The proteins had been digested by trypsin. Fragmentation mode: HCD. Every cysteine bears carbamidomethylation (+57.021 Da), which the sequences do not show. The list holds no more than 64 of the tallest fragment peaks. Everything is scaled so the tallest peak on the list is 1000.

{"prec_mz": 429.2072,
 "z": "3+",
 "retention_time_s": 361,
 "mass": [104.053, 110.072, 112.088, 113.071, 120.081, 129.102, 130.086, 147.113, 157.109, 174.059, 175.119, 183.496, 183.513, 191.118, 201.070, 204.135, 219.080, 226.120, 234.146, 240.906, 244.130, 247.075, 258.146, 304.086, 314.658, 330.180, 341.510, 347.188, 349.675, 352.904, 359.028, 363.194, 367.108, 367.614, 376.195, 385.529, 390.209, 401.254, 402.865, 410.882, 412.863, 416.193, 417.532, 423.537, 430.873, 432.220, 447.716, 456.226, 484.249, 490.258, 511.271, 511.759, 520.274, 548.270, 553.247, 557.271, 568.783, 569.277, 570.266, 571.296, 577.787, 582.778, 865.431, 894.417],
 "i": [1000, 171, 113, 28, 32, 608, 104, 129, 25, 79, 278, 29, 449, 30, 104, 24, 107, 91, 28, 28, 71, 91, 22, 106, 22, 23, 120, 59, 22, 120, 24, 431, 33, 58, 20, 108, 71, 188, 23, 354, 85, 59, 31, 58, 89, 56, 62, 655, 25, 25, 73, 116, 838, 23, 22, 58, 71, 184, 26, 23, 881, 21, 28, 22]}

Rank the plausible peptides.
MDKGEHRQER (99%)

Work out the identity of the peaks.
imm. M (104.053); y(9)^2 (577.787); y(8)^2 (520.274); y(7)^2 (456.226); y(5)^2 (363.194); y(1) (175.119); y(9)-17^2 (569.277); imm. H (110.072); y(8)-17^2 (511.759); imm. R-17 (112.088); y(9)^3 (385.529); a(2) (219.080); b(2) (247.075); y(8)-18^2 (511.271); y(9)-18^2 (568.783); int DK (244.130); y(7)-17^2 (447.716); y(3) (432.220); y(1)-18 (157.109); y(4)-17 (571.296); y(7)-17 (894.417)